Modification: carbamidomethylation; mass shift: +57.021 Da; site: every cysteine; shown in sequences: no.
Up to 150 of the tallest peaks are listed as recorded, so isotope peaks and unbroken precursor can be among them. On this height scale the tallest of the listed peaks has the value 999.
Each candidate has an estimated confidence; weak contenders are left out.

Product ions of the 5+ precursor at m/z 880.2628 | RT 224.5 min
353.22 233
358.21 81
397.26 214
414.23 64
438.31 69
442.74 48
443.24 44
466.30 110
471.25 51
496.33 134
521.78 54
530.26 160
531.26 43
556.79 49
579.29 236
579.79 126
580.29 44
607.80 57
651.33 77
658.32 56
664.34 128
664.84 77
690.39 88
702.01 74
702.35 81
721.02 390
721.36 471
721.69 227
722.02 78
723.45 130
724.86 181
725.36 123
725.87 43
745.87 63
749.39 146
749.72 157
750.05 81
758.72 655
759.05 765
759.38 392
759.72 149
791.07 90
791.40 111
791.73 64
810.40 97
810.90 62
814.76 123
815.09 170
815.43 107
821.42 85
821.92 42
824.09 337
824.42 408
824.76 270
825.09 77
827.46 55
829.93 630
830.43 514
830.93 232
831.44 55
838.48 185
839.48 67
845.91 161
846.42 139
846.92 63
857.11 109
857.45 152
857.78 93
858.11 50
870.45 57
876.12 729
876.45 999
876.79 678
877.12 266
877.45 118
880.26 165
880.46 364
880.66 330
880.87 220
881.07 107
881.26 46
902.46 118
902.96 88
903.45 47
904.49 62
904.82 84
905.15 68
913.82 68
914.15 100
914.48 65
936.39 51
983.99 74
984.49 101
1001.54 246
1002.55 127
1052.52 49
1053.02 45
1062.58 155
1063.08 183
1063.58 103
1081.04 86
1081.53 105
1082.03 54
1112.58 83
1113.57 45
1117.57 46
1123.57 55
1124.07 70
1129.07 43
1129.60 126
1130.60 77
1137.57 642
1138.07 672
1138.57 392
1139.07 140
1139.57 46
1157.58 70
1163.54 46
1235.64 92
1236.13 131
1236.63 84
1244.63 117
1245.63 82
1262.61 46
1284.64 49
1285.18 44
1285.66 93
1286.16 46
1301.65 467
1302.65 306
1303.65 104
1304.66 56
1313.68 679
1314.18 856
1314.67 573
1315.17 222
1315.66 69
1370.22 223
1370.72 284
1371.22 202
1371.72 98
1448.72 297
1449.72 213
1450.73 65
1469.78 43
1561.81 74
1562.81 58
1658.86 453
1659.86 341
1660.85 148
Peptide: TRAFITHGGTN[Deamidated]GIYEAIYHGIPVVGIPLFGDQYDNIVHLK
Chance of being right: 0.98
Chemical formula: C204H306N52O57
Monoisotopic mass: 4396.2644 Da
Mass error: +3.0 ppm
Intensity explained: 91%
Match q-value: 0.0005
From protein: UDP-glucuronosyltransferase (Ugt2b34, Q8K154)
Position in protein: 371-410
Organism: Mus musculus
Neutral mass: 4396.278 Da
Order not fixed by the main ion series: T1-T6, N35-I36, H38-K40
Fragment matches:
353.22: int. PVVG
358.21: int. PLF
397.26: y3+
414.23: b7++
442.74: b8++
443.24: b8++ iso1
466.30: int. PVVGI
471.25: b9++
496.33: y4+
521.78: b10++
530.26: int. PLFGD
531.26: int. PLFGD iso1
556.79: y9-NH3++
579.29: b11++
579.79: b11++ iso1
580.29: b11++ iso2
607.80: b12++
651.33: y11++
658.32: int. PLFGDQ
664.34: b13++
664.84: b13++ iso1
690.39: b6+
702.01: b19+++
702.35: b19+++ iso1
721.02: b20+++
721.36: b20+++ iso1
721.69: b20+++ iso2
722.02: b20+++ iso3
723.45: y6+
724.86: y12++
725.36: y12++ iso1
725.87: y12++ iso2
745.87: b14++
758.72: b21+++
759.05: b21+++ iso1
759.38: b21+++ iso2
759.72: b21+++ iso3
791.07: b22+++
791.40: b22+++ iso1
791.73: b22+++ iso2
810.40: b15++
810.90: b15++ iso1
821.42: y14-NH3++
821.92: y14-NH3++ iso1
824.09: b23+++
824.42: b23+++ iso1
824.76: b23+++ iso2
825.09: b23+++ iso3
827.46: b7+
829.93: y14++
830.43: y14++ iso1
830.93: y14++ iso2
831.44: y14++ iso3
838.48: y7+
839.48: y7+ iso1
845.91: b16++
846.42: b16++ iso1
846.92: b16++ iso2
857.11: b24+++
857.45: b24+++ iso1
857.78: b24+++ iso2
858.11: b24+++ iso3
876.12: b25+++
876.45: b25+++ iso1
876.79: b25+++ iso2
877.12: b25+++ iso3
880.26: p^5
880.46: p^5 iso1
880.66: p^5 iso2
880.87: p^5 iso3
902.46: b17++
902.96: b17++ iso1
903.45: b17++ iso2
913.82: b26+++
914.15: b26+++ iso1
914.48: b26+++ iso2
983.99: b18++
984.49: b18++ iso1
1001.54: y8+
1002.55: y8+ iso1
1052.52: b19++
1053.02: b19++ iso1
1062.58: y19++
1063.08: y19++ iso1
1063.58: y19++ iso2
1112.58: y9-NH3+
1129.07: b21-NH3++
1129.60: y9+
1130.60: y9+ iso1
1137.57: b21++
1138.07: b21++ iso1
1138.57: b21++ iso2
1139.07: b21++ iso3
1157.58: b11+
1235.64: b23++
1236.13: b23++ iso1
1236.63: b23++ iso2
1244.63: y10+
1245.63: y10+ iso1
1285.18: b24++
1301.65: y11+
1302.65: y11+ iso1
1303.65: y11+ iso2
1304.66: y11+ iso3
1313.68: b25++
1314.18: b25++ iso1
1314.67: b25++ iso2
1315.17: b25++ iso3
1370.22: b26++
1370.72: b26++ iso1
1371.22: b26++ iso2
1371.72: b26++ iso3
1448.72: y12+
1449.72: y12+ iso1
1450.73: y12+ iso2
1561.81: y13+
1562.81: y13+ iso1
1658.86: y14+
1659.86: y14+ iso1
1660.85: y14+ iso2

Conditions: Derived from Mus musculus. Experimental condition: material: primary hepatocytes; genotype: liver-specific Cluh knockout. Protein cleavage by trypsin. MS2 spectra: HCD, acquired on Q Exactive.